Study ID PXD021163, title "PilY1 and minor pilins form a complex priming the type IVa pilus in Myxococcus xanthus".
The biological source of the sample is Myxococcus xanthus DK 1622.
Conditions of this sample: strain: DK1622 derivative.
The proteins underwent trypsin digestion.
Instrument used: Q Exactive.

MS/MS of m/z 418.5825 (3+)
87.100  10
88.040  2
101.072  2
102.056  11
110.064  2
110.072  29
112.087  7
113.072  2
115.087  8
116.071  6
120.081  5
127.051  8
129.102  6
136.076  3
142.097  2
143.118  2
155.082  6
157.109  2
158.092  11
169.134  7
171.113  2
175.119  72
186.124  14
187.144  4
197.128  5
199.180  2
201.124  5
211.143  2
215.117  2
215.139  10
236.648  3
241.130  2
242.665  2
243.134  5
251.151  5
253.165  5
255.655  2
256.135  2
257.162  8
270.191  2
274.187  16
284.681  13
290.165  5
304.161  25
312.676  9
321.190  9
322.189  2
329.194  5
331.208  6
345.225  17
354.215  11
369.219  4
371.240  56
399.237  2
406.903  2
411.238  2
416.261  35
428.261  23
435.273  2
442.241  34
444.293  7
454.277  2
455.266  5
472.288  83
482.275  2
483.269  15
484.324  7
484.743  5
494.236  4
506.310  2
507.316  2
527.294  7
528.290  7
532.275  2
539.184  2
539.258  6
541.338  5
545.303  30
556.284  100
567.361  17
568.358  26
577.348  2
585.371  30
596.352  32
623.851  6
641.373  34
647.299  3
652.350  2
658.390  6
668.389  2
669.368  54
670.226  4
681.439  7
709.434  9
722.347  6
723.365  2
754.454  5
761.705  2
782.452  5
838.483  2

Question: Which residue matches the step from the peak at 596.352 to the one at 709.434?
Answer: That is a gap of 113.082, so it matches leucine or isoleucine (L/I) (residue mass 113.084).

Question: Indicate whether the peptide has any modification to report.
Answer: No reportable modification.

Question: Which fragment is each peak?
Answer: y1+ +R 175.12, y2+ +V 274.19, y3+ +A 345.23, y4+ +A 416.26, y5+ +E 545.30, y6+ +L 658.39, b3+ +ATR 329.19, b5+ +PG 483.27, b6+ +I 596.35, b7+ +L 709.43, b8+ +E 838.48, b9++ +A 455.27, y1-H2O+ 157.11, y1-NH3+ 158.09, y2-NH3+ 257.16, y4-NH3+ 399.24, y5-H2O+ 527.29, y6-NH3++ 321.19, y7-NH3+ 754.45, y9-H2O++ 454.28, b2-H2O+ 155.08, b6-NH3++ 290.17, b10-NH3++ 482.28, a6+ 568.36, a7+ 681.44, imm(E) 102.06, imm(R-NH3) 112.09

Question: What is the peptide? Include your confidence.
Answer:
1. ATRPGILEAAVR [firm, 99%]

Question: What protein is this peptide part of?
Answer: Xaa-Pro aminopeptidase (redG, Q5U9F9), residues 190 to 201; the same sequence is also encoded elsewhere (other genes: 2).

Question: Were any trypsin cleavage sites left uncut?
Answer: None present.

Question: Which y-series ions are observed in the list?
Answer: y1, y2, y3, y4, y5 and y6.